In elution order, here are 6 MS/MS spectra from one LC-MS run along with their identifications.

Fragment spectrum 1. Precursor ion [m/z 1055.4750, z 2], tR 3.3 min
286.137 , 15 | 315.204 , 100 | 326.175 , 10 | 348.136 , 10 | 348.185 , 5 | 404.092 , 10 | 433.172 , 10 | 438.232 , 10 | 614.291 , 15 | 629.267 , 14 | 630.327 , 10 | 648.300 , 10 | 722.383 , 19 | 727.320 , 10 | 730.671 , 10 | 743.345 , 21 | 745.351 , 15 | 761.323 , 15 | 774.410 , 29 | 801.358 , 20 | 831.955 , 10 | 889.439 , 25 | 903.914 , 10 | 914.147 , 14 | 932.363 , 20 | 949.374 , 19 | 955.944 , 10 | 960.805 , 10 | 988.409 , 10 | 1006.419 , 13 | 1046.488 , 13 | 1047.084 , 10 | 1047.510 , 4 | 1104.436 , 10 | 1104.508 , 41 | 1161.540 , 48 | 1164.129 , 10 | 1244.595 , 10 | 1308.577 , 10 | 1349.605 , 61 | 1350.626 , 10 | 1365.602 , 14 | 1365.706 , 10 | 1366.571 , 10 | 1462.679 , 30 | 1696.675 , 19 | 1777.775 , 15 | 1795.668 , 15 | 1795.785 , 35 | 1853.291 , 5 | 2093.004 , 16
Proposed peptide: DAVM(+15.99)NTIGMGGGTN(+0.98)GSTDVPAK
Conf.: probable, 95%
Interpreted peaks:
286.137 , 15 [b3] | 315.204 , 100 [y3] | 326.175 , 10 [unassigned] | 348.136 , 10 [unassigned] | 348.185 , 5 [unassigned] | 404.092 , 10 [unassigned] | 433.172 , 10 [b4] | 438.232 , 10 [unassigned] | 614.291 , 15 [unassigned] | 629.267 , 14 [unassigned] | 630.327 , 10 [unassigned] | 648.300 , 10 [unassigned] | 722.383 , 19 [unassigned] | 727.320 , 10 [unassigned] | 730.671 , 10 [unassigned] | 743.345 , 21 [b7-H2O] | 745.351 , 15 [unassigned] | 761.323 , 15 [unassigned] | 774.410 , 29 [y8] | 801.358 , 20 [b8-NH3] | 831.955 , 10 [unassigned] | 889.439 , 25 [y9] | 903.914 , 10 [y19-H2O²⁺] | 914.147 , 14 [unassigned] | 932.363 , 20 [unassigned] | 949.374 , 19 [unassigned] | 955.944 , 10 [unassigned] | 960.805 , 10 [unassigned] | 988.409 , 10 [b10-H2O] | 1006.419 , 13 [b10] | 1046.488 , 13 [precursor-H2O²⁺] | 1047.084 , 10 [unassigned] | 1047.510 , 4 [y11] | 1104.436 , 10 [unassigned] | 1104.508 , 41 [y12] | 1161.540 , 48 [y13] | 1164.129 , 10 [unassigned] | 1244.595 , 10 [unassigned] | 1308.577 , 10 [unassigned] | 1349.605 , 61 [y15] | 1350.626 , 10 [unassigned] | 1365.602 , 14 [unassigned] | 1365.706 , 10 [unassigned] | 1366.571 , 10 [unassigned] | 1462.679 , 30 [y16] | 1696.675 , 19 [b18] | 1777.775 , 15 [unassigned] | 1795.668 , 15 [unassigned] | 1795.785 , 35 [unassigned] | 1853.291 , 5 [unassigned] | 2093.004 , 16 [unassigned]

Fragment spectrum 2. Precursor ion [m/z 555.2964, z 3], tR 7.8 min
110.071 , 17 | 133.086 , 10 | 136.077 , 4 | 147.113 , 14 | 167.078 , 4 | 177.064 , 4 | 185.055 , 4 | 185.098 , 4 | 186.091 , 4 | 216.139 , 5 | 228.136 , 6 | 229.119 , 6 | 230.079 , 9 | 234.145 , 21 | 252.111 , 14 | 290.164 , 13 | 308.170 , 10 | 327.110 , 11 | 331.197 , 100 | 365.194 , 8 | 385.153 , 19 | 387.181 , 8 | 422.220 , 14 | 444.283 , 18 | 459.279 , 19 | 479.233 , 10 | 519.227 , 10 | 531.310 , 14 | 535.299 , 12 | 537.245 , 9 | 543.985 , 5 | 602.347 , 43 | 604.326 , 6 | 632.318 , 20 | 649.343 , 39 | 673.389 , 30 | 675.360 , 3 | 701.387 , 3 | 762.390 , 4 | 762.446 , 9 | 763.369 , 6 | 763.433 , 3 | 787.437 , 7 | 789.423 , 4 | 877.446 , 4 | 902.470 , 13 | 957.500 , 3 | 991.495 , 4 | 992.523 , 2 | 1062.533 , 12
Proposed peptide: GIHNLNLN(+0.98)NAASIPSK
Conf.: probable, 95%
Interpreted peaks:
110.071 , 17 [immonium H] | 133.086 , 10 [unassigned] | 136.077 , 4 [unassigned] | 147.113 , 14 [y1] | 167.078 , 4 [unassigned] | 177.064 , 4 [unassigned] | 185.055 , 4 [unassigned] | 185.098 , 4 [unassigned] | 186.091 , 4 [unassigned] | 216.139 , 5 [unassigned] | 228.136 , 6 [internal NL] | 229.119 , 6 [internal LN(+0.98)] | 230.079 , 9 [internal N(+0.98)N] | 234.145 , 21 [y2] | 252.111 , 14 [internal HN] | 290.164 , 13 [b3-H2O] | 308.170 , 10 [b3] | 327.110 , 11 [unassigned] | 331.197 , 100 [y3] | 365.194 , 8 [internal IHN] | 385.153 , 19 [unassigned] | 387.181 , 8 [unassigned] | 422.220 , 14 [b4] | 444.283 , 18 [y4] | 459.279 , 19 [unassigned] | 479.233 , 10 [internal HNLN] | 519.227 , 10 [unassigned] | 531.310 , 14 [y5] | 535.299 , 12 [b5] | 537.245 , 9 [unassigned] | 543.985 , 5 [unassigned] | 602.347 , 43 [y6] | 604.326 , 6 [unassigned] | 632.318 , 20 [b6-NH3] | 649.343 , 39 [b6] | 673.389 , 30 [y7] | 675.360 , 3 [unassigned] | 701.387 , 3 [unassigned] | 762.390 , 4 [unassigned] | 762.446 , 9 [unassigned] | 763.369 , 6 [unassigned] | 763.433 , 3 [unassigned] | 787.437 , 7 [y8] | 789.423 , 4 [unassigned] | 877.446 , 4 [b8] | 902.470 , 13 [y9] | 957.500 , 3 [unassigned] | 991.495 , 4 [b9] | 992.523 , 2 [unassigned] | 1062.533 , 12 [b10]

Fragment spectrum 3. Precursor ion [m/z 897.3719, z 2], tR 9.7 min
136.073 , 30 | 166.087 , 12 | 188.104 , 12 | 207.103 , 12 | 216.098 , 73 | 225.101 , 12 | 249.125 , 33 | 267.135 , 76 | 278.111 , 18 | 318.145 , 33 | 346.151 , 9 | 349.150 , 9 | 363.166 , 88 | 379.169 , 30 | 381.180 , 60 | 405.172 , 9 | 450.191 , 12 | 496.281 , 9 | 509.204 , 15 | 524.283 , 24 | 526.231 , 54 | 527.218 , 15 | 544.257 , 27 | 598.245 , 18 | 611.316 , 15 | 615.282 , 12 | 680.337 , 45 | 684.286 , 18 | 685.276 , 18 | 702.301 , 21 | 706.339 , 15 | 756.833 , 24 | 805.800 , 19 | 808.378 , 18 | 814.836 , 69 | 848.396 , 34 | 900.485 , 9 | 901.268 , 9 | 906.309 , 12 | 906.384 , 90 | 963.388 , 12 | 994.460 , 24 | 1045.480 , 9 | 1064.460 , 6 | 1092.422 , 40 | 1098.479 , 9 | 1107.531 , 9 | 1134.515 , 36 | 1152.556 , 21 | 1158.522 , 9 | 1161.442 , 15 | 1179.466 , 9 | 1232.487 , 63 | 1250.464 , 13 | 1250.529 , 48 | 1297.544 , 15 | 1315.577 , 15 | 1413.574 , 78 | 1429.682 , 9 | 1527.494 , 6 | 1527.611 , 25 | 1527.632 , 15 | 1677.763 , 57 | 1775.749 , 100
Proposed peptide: VISHSSS(+79.97)GAGESAYNTF
Conf.: probable, 90%
Not ruled out: VISHSS(+79.97)SGAGESAYNTF - outside chance, 10%
Localization is not certain.
Interpreted peaks (first sequence):
136.073 , 30 [immonium Y] | 166.087 , 12 [y1] | 188.104 , 12 [internal NT-CO] | 207.103 , 12 [unassigned] | 216.098 , 73 [internal NT] | 225.101 , 12 [internal SH] | 249.125 , 33 [y2-H2O] | 267.135 , 76 [y2] | 278.111 , 18 [unassigned] | 318.145 , 33 [unassigned] | 346.151 , 9 [unassigned] | 349.150 , 9 [internal AYN] | 363.166 , 88 [y3-H2O] | 379.169 , 30 [unassigned] | 381.180 , 60 [y3] | 405.172 , 9 [unassigned] | 450.191 , 12 [unassigned] | 496.281 , 9 [unassigned] | 509.204 , 15 [unassigned] | 524.283 , 24 [b5] | 526.231 , 54 [y4-H2O] | 527.218 , 15 [y4-NH3] | 544.257 , 27 [unassigned] | 598.245 , 18 [y5-NH3] | 611.316 , 15 [b6] | 615.282 , 12 [y5] | 680.337 , 45 [b7-H3PO4] | 684.286 , 18 [y6-H2O] | 685.276 , 18 [y6-NH3] | 702.301 , 21 [y6] | 706.339 , 15 [unassigned] | 756.833 , 24 [unassigned] | 805.800 , 19 [unassigned] | 808.378 , 18 [unassigned] | 814.836 , 69 [b16²⁺] | 848.396 , 34 [precursor-H3PO4²⁺] | 900.485 , 9 [unassigned] | 901.268 , 9 [unassigned] | 906.309 , 12 [unassigned] | 906.384 , 90 [b9] | 963.388 , 12 [b10] | 994.460 , 24 [b11-H3PO4] | 1045.480 , 9 [unassigned] | 1064.460 , 6 [unassigned] | 1092.422 , 40 [b11] | 1098.479 , 9 [unassigned] | 1107.531 , 9 [unassigned] | 1134.515 , 36 [unassigned] | 1152.556 , 21 [unassigned] | 1158.522 , 9 [unassigned] | 1161.442 , 15 [b12-H2O] | 1179.466 , 9 [b12] | 1232.487 , 63 [b13-H2O] | 1250.464 , 13 [unassigned] | 1250.529 , 48 [b13] | 1297.544 , 15 [unassigned] | 1315.577 , 15 [b14-H3PO4] | 1413.574 , 78 [b14] | 1429.682 , 9 [unassigned] | 1527.494 , 6 [unassigned] | 1527.611 , 25 [b15] | 1527.632 , 15 [unassigned] | 1677.763 , 57 [unassigned] | 1775.749 , 100 [unassigned]

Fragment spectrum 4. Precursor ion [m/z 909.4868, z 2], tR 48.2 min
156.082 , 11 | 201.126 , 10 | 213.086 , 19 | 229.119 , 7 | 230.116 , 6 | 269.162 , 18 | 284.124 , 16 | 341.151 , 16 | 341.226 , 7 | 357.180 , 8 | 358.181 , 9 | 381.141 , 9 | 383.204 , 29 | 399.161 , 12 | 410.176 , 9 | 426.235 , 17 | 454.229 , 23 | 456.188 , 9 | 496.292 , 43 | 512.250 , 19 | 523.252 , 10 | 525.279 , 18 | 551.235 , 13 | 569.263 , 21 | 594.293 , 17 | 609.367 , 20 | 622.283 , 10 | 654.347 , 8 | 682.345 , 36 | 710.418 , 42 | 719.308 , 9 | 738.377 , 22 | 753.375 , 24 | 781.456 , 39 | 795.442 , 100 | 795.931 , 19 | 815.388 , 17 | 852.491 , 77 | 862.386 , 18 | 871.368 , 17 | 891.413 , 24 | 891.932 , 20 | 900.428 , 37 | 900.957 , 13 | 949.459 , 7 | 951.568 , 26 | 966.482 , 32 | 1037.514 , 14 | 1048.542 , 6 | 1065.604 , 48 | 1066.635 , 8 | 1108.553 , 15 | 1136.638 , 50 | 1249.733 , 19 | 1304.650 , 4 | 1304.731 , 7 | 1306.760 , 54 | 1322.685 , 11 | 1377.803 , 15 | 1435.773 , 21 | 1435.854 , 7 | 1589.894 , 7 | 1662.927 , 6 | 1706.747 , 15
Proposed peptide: DLPDAGLANVAATLINLH
Conf.: secure, 99%
Interpreted peaks:
156.082 , 11 [unassigned] | 201.126 , 10 [a2] | 213.086 , 19 [internal PD] | 229.119 , 7 [b2] | 230.116 , 6 [unassigned] | 269.162 , 18 [y2] | 284.124 , 16 [internal PDA] | 341.151 , 16 [unassigned] | 341.226 , 7 [unassigned] | 357.180 , 8 [internal DAGL] | 358.181 , 9 [unassigned] | 381.141 , 9 [unassigned] | 383.204 , 29 [y3] | 399.161 , 12 [unassigned] | 410.176 , 9 [unassigned] | 426.235 , 17 [unassigned] | 454.229 , 23 [internal PDAGL] | 456.188 , 9 [unassigned] | 496.292 , 43 [y4] | 512.250 , 19 [unassigned] | 523.252 , 10 [unassigned] | 525.279 , 18 [unassigned] | 551.235 , 13 [b6-H2O] | 569.263 , 21 [b6] | 594.293 , 17 [unassigned] | 609.367 , 20 [y5] | 622.283 , 10 [unassigned] | 654.347 , 8 [a7] | 682.345 , 36 [b7] | 710.418 , 42 [y6] | 719.308 , 9 [unassigned] | 738.377 , 22 [unassigned] | 753.375 , 24 [b8] | 781.456 , 39 [y7] | 795.442 , 100 [y16²⁺] | 795.931 , 19 [unassigned] | 815.388 , 17 [unassigned] | 852.491 , 77 [y8] | 862.386 , 18 [unassigned] | 871.368 , 17 [unassigned] | 891.413 , 24 [unassigned] | 891.932 , 20 [unassigned] | 900.428 , 37 [unassigned] | 900.957 , 13 [unassigned] | 949.459 , 7 [b10-NH3] | 951.568 , 26 [y9] | 966.482 , 32 [b10] | 1037.514 , 14 [b11] | 1048.542 , 6 [unassigned] | 1065.604 , 48 [y10] | 1066.635 , 8 [unassigned] | 1108.553 , 15 [b12] | 1136.638 , 50 [y11] | 1249.733 , 19 [y12] | 1304.650 , 4 [unassigned] | 1304.731 , 7 [unassigned] | 1306.760 , 54 [y13] | 1322.685 , 11 [b14] | 1377.803 , 15 [y14] | 1435.773 , 21 [b15] | 1435.854 , 7 [unassigned] | 1589.894 , 7 [y16] | 1662.927 , 6 [b17] | 1706.747 , 15 [unassigned]

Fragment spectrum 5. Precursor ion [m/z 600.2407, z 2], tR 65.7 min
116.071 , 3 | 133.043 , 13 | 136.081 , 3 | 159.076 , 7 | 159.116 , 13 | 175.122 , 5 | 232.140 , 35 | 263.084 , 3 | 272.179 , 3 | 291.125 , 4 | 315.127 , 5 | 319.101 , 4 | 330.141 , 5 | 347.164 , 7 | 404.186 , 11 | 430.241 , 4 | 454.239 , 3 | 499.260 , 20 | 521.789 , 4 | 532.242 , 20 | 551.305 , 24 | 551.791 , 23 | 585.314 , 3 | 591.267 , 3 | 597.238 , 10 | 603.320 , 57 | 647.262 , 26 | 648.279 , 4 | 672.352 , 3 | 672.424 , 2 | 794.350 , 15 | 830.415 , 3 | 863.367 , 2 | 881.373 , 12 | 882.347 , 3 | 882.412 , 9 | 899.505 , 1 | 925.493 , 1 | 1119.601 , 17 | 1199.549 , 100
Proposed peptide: TGC(+57.02)SFDGAGN(+0.98)GR
Conf.: secure, 99%
Interpreted peaks:
116.071 , 3 [unassigned] | 133.043 , 13 [immonium C(cam)] | 136.081 , 3 [unassigned] | 159.076 , 7 [b2] | 159.116 , 13 [unassigned] | 175.122 , 5 [y1] | 232.140 , 35 [y2] | 263.084 , 3 [unassigned] | 272.179 , 3 [unassigned] | 291.125 , 4 [unassigned] | 315.127 , 5 [unassigned] | 319.101 , 4 [b3] | 330.141 , 5 [y3-NH3] | 347.164 , 7 [y3] | 404.186 , 11 [y4] | 430.241 , 4 [unassigned] | 454.239 , 3 [unassigned] | 499.260 , 20 [unassigned] | 521.789 , 4 [unassigned] | 532.242 , 20 [y6] | 551.305 , 24 [unassigned] | 551.791 , 23 [unassigned] | 585.314 , 3 [unassigned] | 591.267 , 3 [unassigned] | 597.238 , 10 [unassigned] | 603.320 , 57 [unassigned] | 647.262 , 26 [y7] | 648.279 , 4 [unassigned] | 672.352 , 3 [unassigned] | 672.424 , 2 [unassigned] | 794.350 , 15 [y8] | 830.415 , 3 [unassigned] | 863.367 , 2 [y9-H2O] | 881.373 , 12 [y9] | 882.347 , 3 [unassigned] | 882.412 , 9 [unassigned] | 899.505 , 1 [unassigned] | 925.493 , 1 [unassigned] | 1119.601 , 17 [unassigned] | 1199.549 , 100 [unassigned]

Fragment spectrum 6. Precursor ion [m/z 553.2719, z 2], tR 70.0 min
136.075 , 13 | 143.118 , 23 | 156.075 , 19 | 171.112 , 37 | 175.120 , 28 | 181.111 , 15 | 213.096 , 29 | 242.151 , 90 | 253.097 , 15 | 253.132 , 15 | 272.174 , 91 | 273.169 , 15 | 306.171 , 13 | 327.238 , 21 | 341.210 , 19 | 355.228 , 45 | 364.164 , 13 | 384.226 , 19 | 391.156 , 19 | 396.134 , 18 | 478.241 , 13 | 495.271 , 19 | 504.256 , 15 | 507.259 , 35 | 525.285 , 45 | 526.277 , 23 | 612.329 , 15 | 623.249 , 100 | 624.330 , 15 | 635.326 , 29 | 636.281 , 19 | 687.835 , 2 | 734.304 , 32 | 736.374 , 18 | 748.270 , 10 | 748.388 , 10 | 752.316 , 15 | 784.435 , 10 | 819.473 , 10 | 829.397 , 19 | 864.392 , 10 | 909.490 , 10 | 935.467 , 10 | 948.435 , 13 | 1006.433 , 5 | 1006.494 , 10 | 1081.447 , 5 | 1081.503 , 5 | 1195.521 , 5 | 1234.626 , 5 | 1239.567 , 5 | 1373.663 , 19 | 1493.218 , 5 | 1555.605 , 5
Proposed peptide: VAAIQPSS(+79.97)PR
Conf.: probable, 90%
Not ruled out: VAAIQPS(+79.97)SPR - outside chance, 5%
Localization is not certain.
Interpreted peaks (first sequence):
136.075 , 13 [unassigned] | 143.118 , 23 [a2] | 156.075 , 19 [unassigned] | 171.112 , 37 [b2] | 175.120 , 28 [y1] | 181.111 , 15 [unassigned] | 213.096 , 29 [unassigned] | 242.151 , 90 [b3] | 253.097 , 15 [unassigned] | 253.132 , 15 [unassigned] | 272.174 , 91 [y2] | 273.169 , 15 [unassigned] | 306.171 , 13 [unassigned] | 327.238 , 21 [a4] | 341.210 , 19 [unassigned] | 355.228 , 45 [b4] | 364.164 , 13 [unassigned] | 384.226 , 19 [internal AAIQ] | 391.156 , 19 [unassigned] | 396.134 , 18 [unassigned] | 478.241 , 13 [unassigned] | 495.271 , 19 [unassigned] | 504.256 , 15 [unassigned] | 507.259 , 35 [unassigned] | 525.285 , 45 [y5-H3PO4] | 526.277 , 23 [unassigned] | 612.329 , 15 [unassigned] | 623.249 , 100 [y5] | 624.330 , 15 [unassigned] | 635.326 , 29 [unassigned] | 636.281 , 19 [unassigned] | 687.835 , 2 [unassigned] | 734.304 , 32 [unassigned] | 736.374 , 18 [unassigned] | 748.270 , 10 [unassigned] | 748.388 , 10 [unassigned] | 752.316 , 15 [unassigned] | 784.435 , 10 [unassigned] | 819.473 , 10 [unassigned] | 829.397 , 19 [unassigned] | 864.392 , 10 [y7] | 909.490 , 10 [unassigned] | 935.467 , 10 [unassigned] | 948.435 , 13 [unassigned] | 1006.433 , 5 [unassigned] | 1006.494 , 10 [unassigned] | 1081.447 , 5 [unassigned] | 1081.503 , 5 [unassigned] | 1195.521 , 5 [unassigned] | 1234.626 , 5 [unassigned] | 1239.567 , 5 [unassigned] | 1373.663 , 19 [unassigned] | 1493.218 , 5 [unassigned] | 1555.605 , 5 [unassigned]

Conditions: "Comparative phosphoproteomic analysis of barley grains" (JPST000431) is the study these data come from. The study asks how abscisic acid signalling through protein phosphorylation changes during after-ripening, when barley seed dormancy is lost. Phosphoproteomes of embryos from barley grains were compared. Experimental condition: organism: Hordeum vulgare; material: seed embryo; extract: phosphopeptide enrichment (HAMMOC). Protease for the digest: trypsin. MS/MS acquired on TripleTOF 5600.